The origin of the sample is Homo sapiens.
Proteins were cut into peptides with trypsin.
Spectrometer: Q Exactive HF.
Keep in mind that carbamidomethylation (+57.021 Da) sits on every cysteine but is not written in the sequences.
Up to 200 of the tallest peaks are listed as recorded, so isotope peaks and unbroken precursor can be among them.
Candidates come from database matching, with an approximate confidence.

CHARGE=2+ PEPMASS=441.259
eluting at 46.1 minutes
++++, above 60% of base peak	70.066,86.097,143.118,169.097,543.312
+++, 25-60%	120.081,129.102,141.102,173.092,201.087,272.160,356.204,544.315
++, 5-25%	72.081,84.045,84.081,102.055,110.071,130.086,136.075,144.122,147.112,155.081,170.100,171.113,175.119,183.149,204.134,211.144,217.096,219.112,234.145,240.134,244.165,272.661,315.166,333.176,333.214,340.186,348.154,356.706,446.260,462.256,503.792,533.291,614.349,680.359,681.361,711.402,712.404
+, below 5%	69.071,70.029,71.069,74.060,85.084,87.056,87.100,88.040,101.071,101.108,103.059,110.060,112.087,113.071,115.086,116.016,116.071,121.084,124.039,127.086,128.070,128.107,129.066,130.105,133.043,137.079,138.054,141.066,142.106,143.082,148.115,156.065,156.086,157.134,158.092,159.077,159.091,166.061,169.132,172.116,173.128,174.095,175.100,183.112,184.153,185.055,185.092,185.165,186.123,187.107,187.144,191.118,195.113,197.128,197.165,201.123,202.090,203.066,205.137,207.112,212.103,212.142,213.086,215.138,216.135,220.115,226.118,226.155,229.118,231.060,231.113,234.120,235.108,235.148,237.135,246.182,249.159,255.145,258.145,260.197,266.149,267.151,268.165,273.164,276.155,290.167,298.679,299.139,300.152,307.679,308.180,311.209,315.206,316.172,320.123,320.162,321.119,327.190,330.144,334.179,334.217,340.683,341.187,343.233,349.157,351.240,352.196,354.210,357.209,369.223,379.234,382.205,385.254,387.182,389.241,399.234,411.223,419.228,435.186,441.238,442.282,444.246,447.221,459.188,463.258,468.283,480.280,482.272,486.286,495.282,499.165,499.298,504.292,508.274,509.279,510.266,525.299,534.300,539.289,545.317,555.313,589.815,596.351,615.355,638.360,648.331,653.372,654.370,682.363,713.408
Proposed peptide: K[Acetyl]PAPTTPK
Confidence: probable
Other possibilities: none
Chemical formula: C40H68N10O12; Matched intensity: 40%; Cleavages seen: 6 of 7; From protein: Proteoglycan 4 (PRG4, Q92954); Organism: Homo sapiens; Observed mass: 880.503 Da
Peak identities: y1 = 147.112 | y2 = 244.165 | y4 = 446.260 | y5 = 543.312 | y5++ = 272.160 | y6 = 614.349 | y6++ = 307.679 | y7 = 711.402 | y7++ = 356.204 | b2 = 268.165 | y1-H2O = 129.102 | y1-NH3 = 130.086 | y2-H2O = 226.155 | y5-H2O = 525.299 | b4-NH3 = 419.228 | a1 = 143.118 | a3 = 311.209 | int PAP = 266.149 | int PTT = 300.152 | P immonium = 70.066 | T immonium = 74.060 | K-NH3 immonium = 84.081 | K immonium = 101.108 | P immonium 13C = 71.069 | K-NH3 immonium 13C = 85.084 | y1-H2O 13C = 130.105 | a1 13C = 144.122 | y1 13C = 148.115 | int PAP 13C = 267.151 | y5++ 13C = 272.661 | y5++ 13C2 = 273.164 | y6++ 13C = 308.180 | y7++ 13C = 356.706 | y7++ 13C2 = 357.209 | y5 13C = 544.315 | y5 13C2 = 545.317 | y6 13C = 615.355 | y7 13C = 712.404 | y7 13C2 = 713.408